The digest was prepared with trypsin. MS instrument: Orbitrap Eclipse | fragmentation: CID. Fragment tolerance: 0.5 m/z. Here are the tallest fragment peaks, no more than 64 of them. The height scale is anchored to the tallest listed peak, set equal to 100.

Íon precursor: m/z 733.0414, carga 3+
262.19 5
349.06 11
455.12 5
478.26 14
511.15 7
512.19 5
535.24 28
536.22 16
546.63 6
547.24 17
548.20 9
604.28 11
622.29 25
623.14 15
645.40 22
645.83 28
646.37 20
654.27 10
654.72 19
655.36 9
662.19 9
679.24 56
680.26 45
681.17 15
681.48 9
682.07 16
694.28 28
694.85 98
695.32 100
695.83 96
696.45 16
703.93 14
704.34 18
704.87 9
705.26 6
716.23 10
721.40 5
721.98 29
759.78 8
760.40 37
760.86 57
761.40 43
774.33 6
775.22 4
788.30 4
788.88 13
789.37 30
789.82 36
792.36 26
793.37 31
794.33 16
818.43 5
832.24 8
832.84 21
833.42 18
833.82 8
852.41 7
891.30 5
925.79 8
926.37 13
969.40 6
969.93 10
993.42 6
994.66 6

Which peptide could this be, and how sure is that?
(+304.21)-AC(+57.02)DAADLALTVLGSGESSR
Confidence: 0.99

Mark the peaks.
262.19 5 y2
349.06 11 y3
455.12 5 n/a
478.26 14 y4
511.15 7 n/a
512.19 5 n/a
535.24 28 y5
536.22 16 n/a
546.63 6 n/a
547.24 17 n/a
548.20 9 n/a
604.28 11 y6-H2O
622.29 25 y6
623.14 15 n/a
645.40 22 n/a
645.83 28 y13(2+)
646.37 20 n/a
654.27 10 b10(2+)
654.72 19 n/a
655.36 9 n/a
662.19 9 n/a
679.24 56 y7
680.26 45 n/a
681.17 15 n/a
681.48 9 n/a
682.07 16 n/a
694.28 28 n/a
694.85 98 n/a
695.32 100 n/a
695.83 96 n/a
696.45 16 n/a
703.93 14 n/a
704.34 18 b4-H2O
704.87 9 n/a
705.26 6 n/a
716.23 10 n/a
721.40 5 n/a
721.98 29 n/a
759.78 8 n/a
760.40 37 b12(2+)
760.86 57 n/a
761.40 43 n/a
774.33 6 y8-H2O
775.22 4 n/a
788.30 4 n/a
788.88 13 b13(2+)
789.37 30 n/a
789.82 36 n/a
792.36 26 y8
793.37 31 b5
794.33 16 b5 M+1
818.43 5 n/a
832.24 8 b14(2+)
832.84 21 n/a
833.42 18 n/a
833.82 8 n/a
852.41 7 n/a
891.30 5 n/a
925.79 8 n/a
926.37 13 n/a
969.40 6 n/a
969.93 10 n/a
993.42 6 n/a
994.66 6 n/a